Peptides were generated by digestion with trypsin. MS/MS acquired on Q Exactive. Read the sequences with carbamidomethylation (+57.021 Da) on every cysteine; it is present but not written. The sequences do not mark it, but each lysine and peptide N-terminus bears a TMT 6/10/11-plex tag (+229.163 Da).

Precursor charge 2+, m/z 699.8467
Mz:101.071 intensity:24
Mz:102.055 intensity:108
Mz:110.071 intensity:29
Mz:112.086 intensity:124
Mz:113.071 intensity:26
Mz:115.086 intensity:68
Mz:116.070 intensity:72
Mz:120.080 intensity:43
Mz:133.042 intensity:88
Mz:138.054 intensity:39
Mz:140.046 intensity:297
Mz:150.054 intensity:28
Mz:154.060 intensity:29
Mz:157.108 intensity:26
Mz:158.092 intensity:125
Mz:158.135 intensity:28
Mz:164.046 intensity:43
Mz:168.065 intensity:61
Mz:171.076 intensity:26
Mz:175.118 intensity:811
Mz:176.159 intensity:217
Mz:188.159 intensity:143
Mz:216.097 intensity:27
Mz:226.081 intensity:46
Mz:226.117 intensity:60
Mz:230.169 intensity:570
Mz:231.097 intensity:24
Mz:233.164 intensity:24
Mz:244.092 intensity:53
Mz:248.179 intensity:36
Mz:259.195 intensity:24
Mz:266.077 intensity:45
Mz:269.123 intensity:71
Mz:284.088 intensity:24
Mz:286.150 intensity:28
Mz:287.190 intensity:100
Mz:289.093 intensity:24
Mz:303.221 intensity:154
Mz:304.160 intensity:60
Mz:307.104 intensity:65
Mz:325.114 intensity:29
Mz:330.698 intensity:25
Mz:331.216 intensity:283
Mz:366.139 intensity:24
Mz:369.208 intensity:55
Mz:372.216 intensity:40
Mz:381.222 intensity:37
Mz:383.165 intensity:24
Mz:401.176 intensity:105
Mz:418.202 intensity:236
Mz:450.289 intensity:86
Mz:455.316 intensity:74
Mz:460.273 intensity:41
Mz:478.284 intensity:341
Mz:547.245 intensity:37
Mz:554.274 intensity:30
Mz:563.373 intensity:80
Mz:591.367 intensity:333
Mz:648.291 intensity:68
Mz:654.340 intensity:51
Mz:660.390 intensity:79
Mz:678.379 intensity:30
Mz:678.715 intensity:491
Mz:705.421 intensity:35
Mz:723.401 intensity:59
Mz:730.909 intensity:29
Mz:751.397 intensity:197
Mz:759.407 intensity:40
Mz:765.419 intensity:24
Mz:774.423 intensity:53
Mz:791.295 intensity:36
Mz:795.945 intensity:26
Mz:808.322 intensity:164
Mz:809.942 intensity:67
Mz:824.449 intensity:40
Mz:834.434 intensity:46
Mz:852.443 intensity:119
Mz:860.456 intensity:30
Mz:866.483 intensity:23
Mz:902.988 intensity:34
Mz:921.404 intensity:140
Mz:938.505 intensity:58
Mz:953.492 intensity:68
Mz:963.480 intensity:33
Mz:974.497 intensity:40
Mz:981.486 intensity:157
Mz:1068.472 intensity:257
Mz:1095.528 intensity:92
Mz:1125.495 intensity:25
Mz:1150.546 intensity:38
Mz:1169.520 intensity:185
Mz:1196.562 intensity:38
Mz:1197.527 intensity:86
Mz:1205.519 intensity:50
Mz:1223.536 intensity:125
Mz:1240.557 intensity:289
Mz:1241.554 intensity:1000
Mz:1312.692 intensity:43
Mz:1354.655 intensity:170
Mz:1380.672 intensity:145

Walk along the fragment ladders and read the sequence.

Precursor record: m/z 699.8467 | charge 2+ | neutral mass 1397.679 Da.

y series, reading in from the C-terminus, initial value water plus a proton (19.018):
y1 175.118: +156.100 = R
y2 304.160: +129.042 = E
y3 418.202: +114.042 = N
y4 547.245: +129.043 = E
y5 648.291: +101.046 = T
y6 808.322: +160.031 = C(+57.02)
y7 921.404: +113.082 = L/I
y8 1068.472: +147.068 = F
Going from the last y ion to the whole peptide (MH+): 330.21 = T with the terminal +229.16

The b-ion series, read from the N-terminus, with a start of 1.007 (one proton):
b1 331.216: +330.209 = T with the terminal +229.16
b2 478.284: +147.068 = F
b3 591.367: +113.083 = L/I
b4 751.397: +160.030 = C(+57.02)
b5 852.443: +101.046 = T
b6 981.486: +129.043 = E
b7 1095.528: +114.042 = N
Gap between the last b ion and the whole peptide (MH+, less water): 285.15 = a gap that may be E + R, or V + W (this step gives no order)

Peptide: TFICTENER | calculated mass: 1397.681 Da. The steps do not tell L from I, so the letters chosen there are not shown by the ladders.

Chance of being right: 0.99
Peak annotations: Imm-E at 102.055, Imm-R-NH3 at 112.086, Imm-F at 120.080, Imm-C(cam) at 133.042, y1-H2O+ at 157.108, y1-NH3+ at 158.092, y1+ at 175.118, cleaved tag at 230.169, y2-H2O+ at 286.150, a1+ at 303.221, y2+ at 304.160, b1+ at 331.216, y3-NH3+ at 401.176, y3+ at 418.202, a2+ at 450.289, b2-H2O+ at 460.273, b2+ at 478.284, y4+ at 547.245, a3+ at 563.373, b3+ at 591.367, y5+ at 648.291, a4+ at 723.401, b4+ at 751.397, y6-NH3+ at 791.295, y6+ at 808.322, a5+ at 824.449, b5-H2O+ at 834.434, b5+ at 852.443, y7+ at 921.404, a6+ at 953.492, b6-H2O+ at 963.480, b6+ at 981.486, y8+ at 1068.472, b7+ at 1095.528